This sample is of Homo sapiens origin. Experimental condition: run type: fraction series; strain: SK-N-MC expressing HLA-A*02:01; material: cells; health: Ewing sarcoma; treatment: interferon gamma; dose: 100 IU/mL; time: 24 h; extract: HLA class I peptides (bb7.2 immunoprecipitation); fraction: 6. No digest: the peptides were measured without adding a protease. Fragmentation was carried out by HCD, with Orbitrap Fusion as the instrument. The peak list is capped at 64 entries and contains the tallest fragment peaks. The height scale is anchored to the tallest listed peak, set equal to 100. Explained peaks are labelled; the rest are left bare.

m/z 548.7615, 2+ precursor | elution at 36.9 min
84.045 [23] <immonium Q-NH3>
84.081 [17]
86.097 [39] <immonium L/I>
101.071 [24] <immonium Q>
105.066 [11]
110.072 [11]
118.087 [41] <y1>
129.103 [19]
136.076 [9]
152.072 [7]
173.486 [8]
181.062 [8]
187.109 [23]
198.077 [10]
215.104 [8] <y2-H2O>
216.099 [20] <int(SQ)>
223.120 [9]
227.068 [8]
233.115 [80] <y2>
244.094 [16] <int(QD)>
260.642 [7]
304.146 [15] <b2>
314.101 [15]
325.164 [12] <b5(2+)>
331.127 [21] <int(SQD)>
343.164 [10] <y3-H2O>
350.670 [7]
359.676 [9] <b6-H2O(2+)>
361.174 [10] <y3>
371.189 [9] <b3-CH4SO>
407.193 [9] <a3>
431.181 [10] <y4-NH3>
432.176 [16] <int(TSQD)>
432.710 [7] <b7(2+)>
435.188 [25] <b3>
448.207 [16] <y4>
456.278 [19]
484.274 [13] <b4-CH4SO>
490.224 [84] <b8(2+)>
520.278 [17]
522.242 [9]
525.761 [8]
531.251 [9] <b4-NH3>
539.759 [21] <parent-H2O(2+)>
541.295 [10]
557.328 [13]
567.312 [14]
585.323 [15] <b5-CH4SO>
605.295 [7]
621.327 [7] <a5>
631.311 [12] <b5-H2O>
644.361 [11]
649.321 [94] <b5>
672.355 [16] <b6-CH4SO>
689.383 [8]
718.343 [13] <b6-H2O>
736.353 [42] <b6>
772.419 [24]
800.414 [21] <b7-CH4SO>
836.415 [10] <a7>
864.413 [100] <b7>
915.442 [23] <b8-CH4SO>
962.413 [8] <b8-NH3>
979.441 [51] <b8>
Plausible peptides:
* RM[+15.9949]MITSQDV | probable
* RMM[+15.9949]ITSQDV | unlikely
Modified residues: oxidation on M2; Precursor mass error: +2.9 ppm; Intensity explained: 76%; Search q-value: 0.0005; Protein match: Cytochrome c oxidase subunit 2 (MT-CO2, P00403); Location: 151-159; Observed mass: 1095.508 Da; Order not shown by the fragments: R1-M2, I4-T5